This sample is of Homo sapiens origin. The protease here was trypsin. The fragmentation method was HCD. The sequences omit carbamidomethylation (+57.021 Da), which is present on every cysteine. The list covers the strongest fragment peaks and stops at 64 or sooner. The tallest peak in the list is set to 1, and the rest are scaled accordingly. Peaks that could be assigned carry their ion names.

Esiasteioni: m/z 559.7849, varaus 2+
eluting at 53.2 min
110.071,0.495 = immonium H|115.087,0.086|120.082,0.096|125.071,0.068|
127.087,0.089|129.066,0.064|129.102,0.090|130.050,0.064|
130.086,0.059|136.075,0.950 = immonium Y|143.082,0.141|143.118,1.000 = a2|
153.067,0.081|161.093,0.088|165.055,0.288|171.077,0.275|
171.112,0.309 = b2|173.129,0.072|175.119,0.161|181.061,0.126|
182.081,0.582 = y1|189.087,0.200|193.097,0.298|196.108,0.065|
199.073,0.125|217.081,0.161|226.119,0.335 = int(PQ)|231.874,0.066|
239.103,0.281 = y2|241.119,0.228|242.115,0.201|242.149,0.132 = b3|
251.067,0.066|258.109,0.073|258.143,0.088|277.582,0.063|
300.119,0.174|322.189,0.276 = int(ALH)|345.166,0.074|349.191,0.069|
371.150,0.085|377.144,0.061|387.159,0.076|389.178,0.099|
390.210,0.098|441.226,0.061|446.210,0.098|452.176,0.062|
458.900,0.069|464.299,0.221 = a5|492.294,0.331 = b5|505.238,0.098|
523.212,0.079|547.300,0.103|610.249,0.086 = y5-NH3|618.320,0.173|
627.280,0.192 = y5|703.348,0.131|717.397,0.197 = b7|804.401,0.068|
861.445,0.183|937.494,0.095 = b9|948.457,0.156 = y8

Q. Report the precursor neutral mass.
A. (m/z − 1.00728) × 2 = 1117.555 Da.

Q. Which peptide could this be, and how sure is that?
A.
- GLALHPQYGY (very strong, 99%)

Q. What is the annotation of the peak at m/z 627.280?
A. Ion y5 is the peak at m/z 627.280: the last 5 residues (PQYGY), charge 1+.

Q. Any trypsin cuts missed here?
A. Missed cleavages: none.

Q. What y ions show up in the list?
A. y1, y2, y5 and y8.